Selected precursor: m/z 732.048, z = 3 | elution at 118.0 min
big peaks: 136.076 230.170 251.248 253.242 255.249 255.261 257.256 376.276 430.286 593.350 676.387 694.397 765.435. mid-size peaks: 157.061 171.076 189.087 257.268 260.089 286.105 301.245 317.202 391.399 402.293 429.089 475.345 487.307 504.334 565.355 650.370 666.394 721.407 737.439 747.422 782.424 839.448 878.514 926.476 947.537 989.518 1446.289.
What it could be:
#1 (tmt)-SLYTAISSDTSGDYQK(tmt): 99%
PTMs: a TMT 6/10/11-plex tag on the N-terminus and a TMT 6/10/11-plex tag on K16
Molecular formula: C90[13C]8H154N20[15N]2O34
Calculated mass: 2193.1207 Da
Matched intensity: 62%
Bonds covered: 11 of 15
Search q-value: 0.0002
Protein match: Annexin (A0A3Q2DJ31)
Taxon: Cyprinodon variegatus
Interpreted peaks: 376.276 (y1) | 504.334 (y2) | 782.424 (y4) | 839.448 (y5) | 926.476 (y6) | 317.202 (b1) | 430.286 (b2) | 593.350 (b3) | 694.397 (b4) | 765.435 (b5) | 878.514 (b6) | 487.307 (y2-NH3) | 650.370 (y3-NH3) | 676.387 (b4-H2O) | 747.422 (b5-H2O) | 947.537 (b7-H2O) | 402.293 (a2) | 565.355 (a3) | 737.439 (a5) | 171.076 (int. TS-H2O) | 189.087 (int. TS) | 260.089 (int. SGD) | 136.076 (imm Y) | 230.170 (tag ion)

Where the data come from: Sampled organism(s): Cyprinodon variegatus. Recorded for this sample: run type: fraction series; material: liver; sex: male; TMT mix: 5 ethinyl estradiol 100 ng/L pools and 5 solvent control (DMSO) pools; time: 7 days exposure. Digestion of the proteins employed trypsin. Run on LTQ Orbitrap Elite.